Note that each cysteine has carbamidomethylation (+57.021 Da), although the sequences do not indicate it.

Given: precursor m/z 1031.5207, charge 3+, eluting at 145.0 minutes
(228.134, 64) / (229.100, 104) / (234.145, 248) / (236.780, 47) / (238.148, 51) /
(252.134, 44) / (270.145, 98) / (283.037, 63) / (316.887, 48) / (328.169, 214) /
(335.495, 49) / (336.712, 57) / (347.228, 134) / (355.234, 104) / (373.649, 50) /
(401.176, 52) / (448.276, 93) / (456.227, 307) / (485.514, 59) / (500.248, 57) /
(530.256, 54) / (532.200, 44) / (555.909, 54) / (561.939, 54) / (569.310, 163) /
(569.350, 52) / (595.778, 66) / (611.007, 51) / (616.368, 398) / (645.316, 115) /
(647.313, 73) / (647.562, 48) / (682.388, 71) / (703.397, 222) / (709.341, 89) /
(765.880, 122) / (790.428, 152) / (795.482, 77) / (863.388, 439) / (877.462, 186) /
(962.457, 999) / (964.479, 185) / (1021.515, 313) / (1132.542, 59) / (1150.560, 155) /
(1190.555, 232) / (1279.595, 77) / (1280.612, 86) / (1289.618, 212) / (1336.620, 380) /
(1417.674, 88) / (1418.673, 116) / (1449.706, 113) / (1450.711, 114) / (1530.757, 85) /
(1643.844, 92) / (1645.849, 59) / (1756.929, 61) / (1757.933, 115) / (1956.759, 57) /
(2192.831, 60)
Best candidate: REDVFTDVPMVQLLLGEEGSSSSPATISK (prob. 99%)
Modifications: none
Elemental formula: C133H218N34O48S
Share of listed intensity explained: 84%
Bonds covered: 22 of 28
Species: Sparus aurata
Measured neutral mass: 3091.540 Da
Order not fixed by the main ion series: R1-D3, T6-D7, G19-S20, P24-A25, S28-K29
Labelled peaks:
(228.134, 64) <internal VQ> / (229.100, 104) <internal PM> / (234.145, 248) <y2+> / (236.780, 47) <unassigned> / (238.148, 51) <unassigned> /
(252.134, 44) <internal PAT-H2O> / (270.145, 98) <internal PAT> / (283.037, 63) <unassigned> / (316.887, 48) <unassigned> / (328.169, 214) <internal VPM> /
(335.495, 49) <unassigned> / (336.712, 57) <unassigned> / (347.228, 134) <y3+> / (355.234, 104) <internal QLL> / (373.649, 50) <unassigned> /
(401.176, 52) <b3+> / (448.276, 93) <y4+> / (456.227, 307) <internal PMVQ> / (485.514, 59) <unassigned> / (500.248, 57) <b4+> /
(530.256, 54) <b9++> / (532.200, 44) <unassigned> / (555.909, 54) <unassigned> / (561.939, 54) <unassigned> / (569.310, 163) <internal PMVQL> /
(569.350, 52) <unassigned> / (595.778, 66) <b10++> / (611.007, 51) <unassigned> / (616.368, 398) <y6+> / (645.316, 115) <b11++> /
(647.313, 73) <b5+> / (647.562, 48) <unassigned> / (682.388, 71) <unassigned> / (703.397, 222) <y7+> / (709.341, 89) <b12++> /
(765.880, 122) <b13++> / (790.428, 152) <y8+> / (795.482, 77) <unassigned> / (863.388, 439) <b7+> / (877.462, 186) <y9+> /
(962.457, 999) <b8+> / (964.479, 185) <unassigned> / (1021.515, 313) <y11+> / (1132.542, 59) <y12-H2O+> / (1150.560, 155) <y12+> /
(1190.555, 232) <b10+> / (1279.595, 77) <y13+> / (1280.612, 86) <unassigned> / (1289.618, 212) <b11+> / (1336.620, 380) <y14+> /
(1417.674, 88) <b12+> / (1418.673, 116) <b12+ M+1> / (1449.706, 113) <y15+> / (1450.711, 114) <y15+ M+1> / (1530.757, 85) <b13+> /
(1643.844, 92) <b14+> / (1645.849, 59) <unassigned> / (1756.929, 61) <b15+> / (1757.933, 115) <b15+ M+1> / (1956.759, 57) <unassigned> /
(2192.831, 60) <unassigned>

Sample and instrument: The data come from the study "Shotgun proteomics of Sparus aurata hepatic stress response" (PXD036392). The specimen is from Sparus aurata. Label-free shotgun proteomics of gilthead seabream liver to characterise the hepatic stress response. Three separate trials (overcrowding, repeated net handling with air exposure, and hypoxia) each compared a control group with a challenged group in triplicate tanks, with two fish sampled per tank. Sample conditions: material: liver; trial: net handling; time: 45 days. Protease for the digest: trypsin. The data come from Q Exactive.